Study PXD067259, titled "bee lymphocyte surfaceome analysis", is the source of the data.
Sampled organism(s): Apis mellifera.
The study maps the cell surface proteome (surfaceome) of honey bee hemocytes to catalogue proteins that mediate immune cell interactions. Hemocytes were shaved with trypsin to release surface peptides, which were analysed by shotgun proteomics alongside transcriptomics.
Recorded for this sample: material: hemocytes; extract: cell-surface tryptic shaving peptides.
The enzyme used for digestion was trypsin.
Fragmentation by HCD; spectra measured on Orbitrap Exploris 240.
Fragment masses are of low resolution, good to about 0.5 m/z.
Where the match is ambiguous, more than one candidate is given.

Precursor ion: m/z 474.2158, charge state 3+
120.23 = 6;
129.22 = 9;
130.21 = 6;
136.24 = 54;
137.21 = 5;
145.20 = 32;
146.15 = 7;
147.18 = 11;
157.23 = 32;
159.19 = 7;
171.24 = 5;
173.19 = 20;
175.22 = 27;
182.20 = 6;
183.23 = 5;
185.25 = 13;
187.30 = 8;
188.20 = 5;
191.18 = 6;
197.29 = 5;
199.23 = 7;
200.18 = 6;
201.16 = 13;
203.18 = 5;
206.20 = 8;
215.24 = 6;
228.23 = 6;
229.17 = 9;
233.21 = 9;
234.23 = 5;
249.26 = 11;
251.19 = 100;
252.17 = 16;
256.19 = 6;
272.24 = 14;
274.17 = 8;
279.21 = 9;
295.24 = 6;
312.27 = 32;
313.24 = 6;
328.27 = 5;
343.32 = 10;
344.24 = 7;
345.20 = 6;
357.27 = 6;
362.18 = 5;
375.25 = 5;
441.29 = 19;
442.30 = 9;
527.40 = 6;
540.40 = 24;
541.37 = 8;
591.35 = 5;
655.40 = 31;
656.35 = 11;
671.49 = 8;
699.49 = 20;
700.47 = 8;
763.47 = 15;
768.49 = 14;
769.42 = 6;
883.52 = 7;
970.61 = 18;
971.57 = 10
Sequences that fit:
#1 DYTASDLDVEHR, probability 0.99
Formula: C59H89N17O24 | Monoisotopic mass: 1419.6266 Da | Explained intensity: 51% | Bond coverage: 9 of 11 | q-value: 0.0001
Assignments: 251.19 = a2; 136.24 = immonium Y; 312.27 = y2; 157.23 = y1-H2O; 655.40 = y5; 175.22 = y1; 540.40 = y4; 441.29 = y3; 970.61 = y8; 768.49 = y6; 656.35 = y5 M+1; 971.57 = y8 M+1; 279.21 = b2; 541.37 = y4 M+1; 883.52 = y7; 769.42 = y6 M+1; 328.27 = y5(2+); 362.18 = b3-H2O